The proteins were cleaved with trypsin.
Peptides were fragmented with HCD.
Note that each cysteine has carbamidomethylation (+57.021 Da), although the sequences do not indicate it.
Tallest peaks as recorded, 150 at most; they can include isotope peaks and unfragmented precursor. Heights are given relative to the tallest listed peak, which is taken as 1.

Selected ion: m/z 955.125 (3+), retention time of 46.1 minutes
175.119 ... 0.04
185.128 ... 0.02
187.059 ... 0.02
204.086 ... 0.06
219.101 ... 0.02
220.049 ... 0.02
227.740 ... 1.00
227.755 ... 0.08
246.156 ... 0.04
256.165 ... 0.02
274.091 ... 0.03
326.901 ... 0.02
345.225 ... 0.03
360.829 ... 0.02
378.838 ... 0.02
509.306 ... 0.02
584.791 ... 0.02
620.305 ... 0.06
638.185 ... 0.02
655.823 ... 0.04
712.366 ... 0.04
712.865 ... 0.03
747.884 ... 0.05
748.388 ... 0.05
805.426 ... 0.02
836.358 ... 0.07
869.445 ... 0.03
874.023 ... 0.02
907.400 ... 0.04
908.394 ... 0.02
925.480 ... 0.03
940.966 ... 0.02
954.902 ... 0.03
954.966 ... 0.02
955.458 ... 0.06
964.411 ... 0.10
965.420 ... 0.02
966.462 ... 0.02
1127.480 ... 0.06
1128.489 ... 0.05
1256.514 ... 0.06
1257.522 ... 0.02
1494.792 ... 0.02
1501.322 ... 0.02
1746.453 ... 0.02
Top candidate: ILGPGAGEMVNEAALALEYGASCEDVAR
Posterior probability: 0.90
Share of listed intensity explained: 24%
Neutral mass: 2862.353 Da
Stretches of unproven order: I1-A6, G7-V10, N11-L17, S22-D25
Fragment matches:
- 175.119: y1
- 246.156: y2
- 345.225: y3
- 836.358: y7
- 907.400: y8
- 964.411: y9
- 1127.480: y10
- 1256.514: y11
- 509.306: b6
- 925.480: b10
- 256.165: int. AAL
- 965.420: y9+i
- 1128.489: y10+i
- 1257.522: y11+i